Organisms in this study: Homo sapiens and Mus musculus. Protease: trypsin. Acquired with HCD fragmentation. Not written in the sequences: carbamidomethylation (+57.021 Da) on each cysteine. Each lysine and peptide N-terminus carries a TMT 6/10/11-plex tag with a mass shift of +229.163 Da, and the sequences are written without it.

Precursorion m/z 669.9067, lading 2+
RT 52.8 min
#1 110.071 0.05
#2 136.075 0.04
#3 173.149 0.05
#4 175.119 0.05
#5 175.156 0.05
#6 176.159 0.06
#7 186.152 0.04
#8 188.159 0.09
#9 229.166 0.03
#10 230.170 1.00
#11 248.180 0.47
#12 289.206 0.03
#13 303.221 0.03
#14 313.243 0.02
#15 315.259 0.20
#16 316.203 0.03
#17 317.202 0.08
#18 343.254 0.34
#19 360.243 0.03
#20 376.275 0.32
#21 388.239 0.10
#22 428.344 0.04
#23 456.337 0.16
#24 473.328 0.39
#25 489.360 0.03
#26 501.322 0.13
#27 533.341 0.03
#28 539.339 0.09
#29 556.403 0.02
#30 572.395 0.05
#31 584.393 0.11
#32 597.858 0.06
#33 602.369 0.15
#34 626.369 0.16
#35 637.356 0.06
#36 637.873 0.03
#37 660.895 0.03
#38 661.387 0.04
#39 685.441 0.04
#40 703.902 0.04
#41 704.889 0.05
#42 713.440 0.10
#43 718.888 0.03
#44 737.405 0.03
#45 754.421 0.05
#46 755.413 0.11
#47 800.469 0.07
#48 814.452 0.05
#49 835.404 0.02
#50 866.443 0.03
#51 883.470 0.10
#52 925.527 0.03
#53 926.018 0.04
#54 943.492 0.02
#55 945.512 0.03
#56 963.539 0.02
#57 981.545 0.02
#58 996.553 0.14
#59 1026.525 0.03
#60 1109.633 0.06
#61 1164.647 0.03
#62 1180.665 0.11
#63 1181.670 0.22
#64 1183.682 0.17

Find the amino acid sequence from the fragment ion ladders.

Precursor neutral mass is 1337.799 Da (m/z 669.9067, charge state 2+).

Reading the y ions from the C-terminus, with water plus a proton (19.018) as the start:
y1 376.275: +357.257 = K(+229.16)
y2 539.339: +163.064 = Y
y3 626.369: +87.030 = S
y4 755.413: +129.044 = E
y5 883.470: +128.057 = Q
y6 996.553: +113.083 = L/I
What is left from the last y ion to MH+: 342.25 = L/I with the terminal +229.16

Starting from a proton (1.007), the b series reads from the N-terminus:
b1 343.254: +342.247 = L/I with the terminal +229.16
b2 456.337: +113.083 = L/I
b3 584.393: +128.056 = Q
b4 713.440: +129.047 = E
b5 800.469: +87.029 = S
b6 963.539: +163.070 = Y
(MH+ - H2O) less the final b ion: 357.26 = K(+229.16)

So the match is LLQESYK, and its mass works out to 1337.796 Da. Caveat: nothing in these steps tells L from I.

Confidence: 0.99
Labelled peaks: 230.17 is intact tag, 343.25 is b1, 376.28 is y1, 315.26 is a1, 626.37 is y3, 456.34 is b2, 996.55 is y6, 755.41 is y4, 584.39 is b3, 713.44 is b4, 883.47 is y5, 539.34 is y2, 800.47 is b5, 661.39 is prec-NH3++, 428.34 is a2, 685.44 is a4, 136.08 is immonium Y, 866.44 is y5-NH3, 737.41 is y4-H2O, 660.90 is prec-H2O++, 556.40 is a3, 963.54 is b6